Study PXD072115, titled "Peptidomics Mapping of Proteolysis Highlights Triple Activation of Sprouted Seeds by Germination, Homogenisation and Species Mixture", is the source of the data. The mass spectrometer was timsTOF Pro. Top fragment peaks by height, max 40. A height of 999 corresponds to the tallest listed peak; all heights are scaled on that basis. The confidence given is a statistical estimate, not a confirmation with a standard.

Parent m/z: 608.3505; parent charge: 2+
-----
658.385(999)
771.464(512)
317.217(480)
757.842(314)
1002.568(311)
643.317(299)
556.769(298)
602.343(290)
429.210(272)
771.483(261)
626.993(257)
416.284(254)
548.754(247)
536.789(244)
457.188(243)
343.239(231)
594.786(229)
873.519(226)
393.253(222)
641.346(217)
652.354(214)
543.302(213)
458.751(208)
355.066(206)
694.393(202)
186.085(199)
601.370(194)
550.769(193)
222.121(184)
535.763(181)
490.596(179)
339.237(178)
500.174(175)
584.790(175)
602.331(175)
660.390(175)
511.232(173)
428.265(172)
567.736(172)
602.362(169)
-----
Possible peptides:
1. ITETLGGQVLGK | high
Precursor error: -0.5 ppm; Intensity explained: 24%; Specificity: one end was not made by the enzyme
Interpreted peaks:
-----
658.385(999) y7
771.464(512) y8
317.217(480) y3
757.842(314) ?
1002.568(311) ?
643.317(299) ?
556.769(298) ?
602.343(290) ?
429.210(272) ?
771.483(261) ?
626.993(257) ?
416.284(254) y4
548.754(247) ?
536.789(244) ?
457.188(243) ?
343.239(231) ?
594.786(229) ?
873.519(226) ?
393.253(222) ?
641.346(217) ?
652.354(214) ?
543.302(213) ?
458.751(208) ?
355.066(206) ?
694.393(202) ?
186.085(199) ?
601.370(194) y6
550.769(193) ?
222.121(184) ?
535.763(181) ?
490.596(179) ?
339.237(178) ?
500.174(175) ?
584.790(175) ?
602.331(175) ?
660.390(175) ?
511.232(173) ?
428.265(172) ?
567.736(172) ?
602.362(169) ?
-----